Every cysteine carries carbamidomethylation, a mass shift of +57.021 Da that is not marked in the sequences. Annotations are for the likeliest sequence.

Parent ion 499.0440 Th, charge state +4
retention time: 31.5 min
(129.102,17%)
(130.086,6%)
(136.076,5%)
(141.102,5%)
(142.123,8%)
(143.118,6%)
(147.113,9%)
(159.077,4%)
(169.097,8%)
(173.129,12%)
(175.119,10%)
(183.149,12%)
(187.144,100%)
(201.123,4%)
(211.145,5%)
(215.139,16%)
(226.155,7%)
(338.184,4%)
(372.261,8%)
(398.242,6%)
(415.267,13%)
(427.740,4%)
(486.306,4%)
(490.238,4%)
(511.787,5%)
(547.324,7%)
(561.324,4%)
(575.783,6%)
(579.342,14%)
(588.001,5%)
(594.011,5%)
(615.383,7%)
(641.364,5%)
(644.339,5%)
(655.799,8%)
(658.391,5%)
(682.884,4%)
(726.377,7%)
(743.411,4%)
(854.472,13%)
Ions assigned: none
Sequence: no peptide assigned

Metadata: In terms of species, the sample is from Homo sapiens. The sample: material: lens fiber cells; extract: urea-insoluble fraction; lens region: inner nucleus. Digestion enzyme: trypsin. How were the spectra acquired? On Q Exactive, using HCD.